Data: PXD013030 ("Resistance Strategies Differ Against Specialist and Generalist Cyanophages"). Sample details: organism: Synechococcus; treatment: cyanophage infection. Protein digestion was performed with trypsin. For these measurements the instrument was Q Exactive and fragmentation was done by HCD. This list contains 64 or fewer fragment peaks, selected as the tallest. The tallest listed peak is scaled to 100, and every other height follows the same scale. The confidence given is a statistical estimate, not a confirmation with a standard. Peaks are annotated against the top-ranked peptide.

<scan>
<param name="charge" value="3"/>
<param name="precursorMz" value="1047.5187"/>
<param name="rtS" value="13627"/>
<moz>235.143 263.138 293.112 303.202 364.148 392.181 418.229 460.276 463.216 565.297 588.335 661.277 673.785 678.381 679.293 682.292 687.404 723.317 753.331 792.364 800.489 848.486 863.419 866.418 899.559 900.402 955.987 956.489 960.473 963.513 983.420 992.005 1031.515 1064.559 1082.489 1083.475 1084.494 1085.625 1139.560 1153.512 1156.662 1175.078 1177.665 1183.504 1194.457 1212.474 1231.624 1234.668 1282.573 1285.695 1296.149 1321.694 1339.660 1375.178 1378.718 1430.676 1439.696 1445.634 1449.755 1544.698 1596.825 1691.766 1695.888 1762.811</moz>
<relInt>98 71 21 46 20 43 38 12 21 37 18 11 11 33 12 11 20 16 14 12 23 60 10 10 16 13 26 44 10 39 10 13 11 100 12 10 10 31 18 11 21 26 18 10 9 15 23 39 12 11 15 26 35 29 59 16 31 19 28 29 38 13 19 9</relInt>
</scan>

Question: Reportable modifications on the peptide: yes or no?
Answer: Yes. Mods: carbamidomethylation on C9 and deamidation on N27.

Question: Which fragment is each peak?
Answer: 303.202 y3 +GVK | 418.229 y4 +N(+0.98) | 565.297 y5 +F | 678.381 y6 +L | 848.486 y8 +GL | 963.513 y9 +D | 1064.559 y10 +T | 1234.668 y12 +GI | 1321.694 y13 +S | 1378.718 y14 +G | 1449.755 y15 +A | 1596.825 y16 +F | 1695.888 y17 +V | 1139.560 y22(2+) | 1175.078 y23(2+) +A | 1231.624 y24(2+) +L | 1296.149 y25(2+) +E | 1339.660 y26(2+) +S | 1375.178 y27(2+) +A | 1439.696 y28(2+) +E | 263.138 b2 +VY | 392.181 b3 +E | 463.216 b4 +A | 679.293 b6 +SE | 863.419 b8 +LA | 673.785 b12(2+) | 1445.634 b13 +V | 723.317 b13(2+) | 1544.698 b14 +V | 1691.766 b15 +F | 1762.811 b16 +A | 661.277 b6-H2O | 235.143 a2 | 293.112 internal YE | 364.148 internal YEA

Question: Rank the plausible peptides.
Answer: VYEASELAC(+57.02)GEHVVFAGSGITDGLLFN(+0.98)GVK
Confidence: 0.90

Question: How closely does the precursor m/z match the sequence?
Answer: The error is +5.4 ppm, given a calculated m/z of 1047.5130.